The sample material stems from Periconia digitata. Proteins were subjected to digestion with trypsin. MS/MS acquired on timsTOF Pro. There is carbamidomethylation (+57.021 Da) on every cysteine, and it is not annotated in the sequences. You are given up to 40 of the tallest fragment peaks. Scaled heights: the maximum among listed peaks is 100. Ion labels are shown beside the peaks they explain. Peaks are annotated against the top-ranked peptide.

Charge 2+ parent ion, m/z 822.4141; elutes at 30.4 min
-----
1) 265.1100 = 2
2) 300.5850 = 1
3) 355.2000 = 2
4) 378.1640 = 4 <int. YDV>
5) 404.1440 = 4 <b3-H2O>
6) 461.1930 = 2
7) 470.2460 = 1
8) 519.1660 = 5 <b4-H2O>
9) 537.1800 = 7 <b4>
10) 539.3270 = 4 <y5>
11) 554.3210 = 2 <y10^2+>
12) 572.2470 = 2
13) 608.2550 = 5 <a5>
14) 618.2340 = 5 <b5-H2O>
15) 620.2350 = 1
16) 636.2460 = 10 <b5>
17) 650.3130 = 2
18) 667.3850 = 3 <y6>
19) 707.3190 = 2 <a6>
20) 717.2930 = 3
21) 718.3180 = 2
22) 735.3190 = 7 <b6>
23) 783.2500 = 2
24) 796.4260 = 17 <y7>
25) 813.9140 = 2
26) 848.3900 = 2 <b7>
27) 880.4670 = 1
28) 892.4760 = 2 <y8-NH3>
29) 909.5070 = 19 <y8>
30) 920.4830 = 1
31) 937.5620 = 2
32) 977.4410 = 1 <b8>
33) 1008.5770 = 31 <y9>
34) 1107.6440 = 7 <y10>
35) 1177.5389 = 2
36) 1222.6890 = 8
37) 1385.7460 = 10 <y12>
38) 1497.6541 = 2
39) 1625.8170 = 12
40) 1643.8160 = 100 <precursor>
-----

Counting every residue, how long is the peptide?
Length: 14 residues.

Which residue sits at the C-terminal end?
Lysine (K).

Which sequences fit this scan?
EEYDVVLEQAIHAK
Estimated confidence: 0.99

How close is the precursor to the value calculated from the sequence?
The calculated value is m/z 822.4174, and the resulting error is -4.0 ppm.

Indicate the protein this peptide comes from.
Aminopeptidase (PDIGIT_LOCUS14916, A0A9W4USV9), residues 831 to 844.